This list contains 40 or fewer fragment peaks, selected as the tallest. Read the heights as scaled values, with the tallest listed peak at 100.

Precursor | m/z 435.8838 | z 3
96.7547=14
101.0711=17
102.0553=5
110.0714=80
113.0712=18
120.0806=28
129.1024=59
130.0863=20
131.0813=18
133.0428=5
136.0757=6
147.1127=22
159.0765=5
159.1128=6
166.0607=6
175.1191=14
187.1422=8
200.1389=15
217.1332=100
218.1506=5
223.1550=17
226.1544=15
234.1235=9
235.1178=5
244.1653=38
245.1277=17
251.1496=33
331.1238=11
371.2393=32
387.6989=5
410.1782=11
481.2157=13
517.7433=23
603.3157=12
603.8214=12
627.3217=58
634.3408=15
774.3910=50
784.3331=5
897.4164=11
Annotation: y1 = 147.1127; y2 = 244.1653; y6 = 784.3331; y7 = 897.4164; y8++ = 517.7433; b2 = 159.0765; y1-H2O = 129.1024; y1-NH3 = 130.0863; y2-H2O = 226.1544; a2 = 131.0813; imm E = 102.0553; imm H = 110.0714; imm C(cam) = 133.0428
Rank 1: GTIHLNC(cam)EHPK - secure
Modifications: carbamidomethylation on C7; Elemental formula: C55H88N18O17S; Mass error: +0.0 ppm; Matched intensity: 36%; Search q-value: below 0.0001; Protein match: Pyridine nucleotide-disulfide oxidoreductase domain-containing protein 2 (TRIADDRAFT_33061, B3SBY0); Location: 412-422; Neutral mass: 1304.630 Da; Order not shown by the fragments: G1-T2, N6-H9

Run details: The sample derives from Trichoplax sp. H2. Conditions of this sample: material: whole animals. The digestion used trypsin. The peptide ions were fragmented by HCD; the mass spectrometer was Q Exactive.